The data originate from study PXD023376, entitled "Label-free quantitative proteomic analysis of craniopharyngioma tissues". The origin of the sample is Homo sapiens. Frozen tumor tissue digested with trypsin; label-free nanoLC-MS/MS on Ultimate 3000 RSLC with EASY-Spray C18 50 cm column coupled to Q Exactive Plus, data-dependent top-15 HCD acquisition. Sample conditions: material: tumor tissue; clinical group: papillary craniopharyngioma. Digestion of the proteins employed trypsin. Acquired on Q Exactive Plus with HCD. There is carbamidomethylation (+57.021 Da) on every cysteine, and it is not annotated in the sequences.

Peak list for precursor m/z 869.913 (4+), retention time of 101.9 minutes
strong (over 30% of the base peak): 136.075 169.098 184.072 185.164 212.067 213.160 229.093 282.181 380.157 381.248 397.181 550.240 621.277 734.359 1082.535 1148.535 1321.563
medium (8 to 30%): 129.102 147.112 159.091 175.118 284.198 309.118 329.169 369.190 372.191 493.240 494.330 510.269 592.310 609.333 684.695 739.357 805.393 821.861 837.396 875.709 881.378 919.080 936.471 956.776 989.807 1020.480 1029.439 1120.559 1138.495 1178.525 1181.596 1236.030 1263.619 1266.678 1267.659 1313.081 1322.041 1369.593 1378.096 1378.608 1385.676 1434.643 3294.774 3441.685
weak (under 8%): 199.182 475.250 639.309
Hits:
1. NNPAIVIIGNN[Deamidated]GQIHYDHQNDGASQALASCQR (probable)
Mods: deamidation on N11 | Molecular formula: C144H226N48O51S | Monoisotopic mass: 3475.6287 Da | Share of listed intensity explained: 71% | Bonds covered: 17 of 31 | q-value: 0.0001 | Source protein: Protein ERGIC-53 (LMAN1, P49257) | Location: 161-192 | Species: Homo sapiens | Neutral mass: 3475.623 Da
Peak identities: 136.075 Y immonium, 169.098 internal PA, 175.118 y1, 185.164 internal IV-CO, 212.067 b2-NH3, 213.160 internal IV, 229.093 b2, 282.181 internal PAI, 284.198 internal AIV, 309.118 b3-NH3, 369.190 a4, 380.157 b4-NH3, 381.248 internal PAIV, 397.181 b4, 493.240 b5-NH3, 494.330 internal PAIVI, 510.269 b5, 550.240 y4, 592.310 b6-NH3, 609.333 b6, 621.277 y5, 734.359 y6, 805.393 y7, 821.861 y15(2+), 881.378 y24(3+), 919.080 y25(3+), 956.776 y26(3+), 989.807 y27(3+), 1020.480 y9, 1029.439 y18(2+), 1148.535 y11, 1178.525 y21(2+), 1236.030 y22(2+), 1313.081 y24-NH3(2+), 1321.563 y24(2+), 1369.593 y25-NH3(2+), 1378.096 y25(2+), 1378.608 y25(2+) isotope, 1434.643 y26(2+)